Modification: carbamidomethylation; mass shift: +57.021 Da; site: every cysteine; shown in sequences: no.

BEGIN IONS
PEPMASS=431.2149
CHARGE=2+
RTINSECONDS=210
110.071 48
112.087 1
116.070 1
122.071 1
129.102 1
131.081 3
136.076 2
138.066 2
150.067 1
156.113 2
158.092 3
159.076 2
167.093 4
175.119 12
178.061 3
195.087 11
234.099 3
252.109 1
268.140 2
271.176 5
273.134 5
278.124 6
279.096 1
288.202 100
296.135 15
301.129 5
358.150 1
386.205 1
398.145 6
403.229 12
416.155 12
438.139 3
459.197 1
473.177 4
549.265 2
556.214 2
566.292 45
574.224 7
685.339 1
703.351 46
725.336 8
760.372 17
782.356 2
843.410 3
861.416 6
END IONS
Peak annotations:
175.119 → y1 +R
288.202 → y2 +L
403.229 → y3 +D
566.292 → y4 +Y
703.351 → y5 +H
760.372 → y6 +G
159.076 → b2 +TG
296.135 → b3 +H
459.197 → b4 +Y
574.224 → b5 +D
158.092 → y1-NH3
271.176 → y2-NH3
386.205 → y3-NH3
549.265 → y4-NH3
685.339 → y5-H2O
278.124 → b3-H2O
556.214 → b5-H2O
131.081 → a2
268.140 → a3
861.416 → prec
167.093 → GH-CO internal
195.087 → GH internal
273.134 → HY-CO internal
279.096 → YD internal
301.129 → HY internal
358.150 → GHY internal
416.155 → HYD internal
473.177 → GHYD internal
110.071 → imm H
112.087 → imm R-NH3
136.076 → imm Y
Putative peptide: TGHYDLR
Conf.: weak
Not ruled out: TGHYDIR (very weak)
Mass alone cannot separate the I and L versions.
Neutral mass: 860.415 Da

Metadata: Peptides were produced with trypsin as the protease. The data come from Orbitrap Fusion Lumos.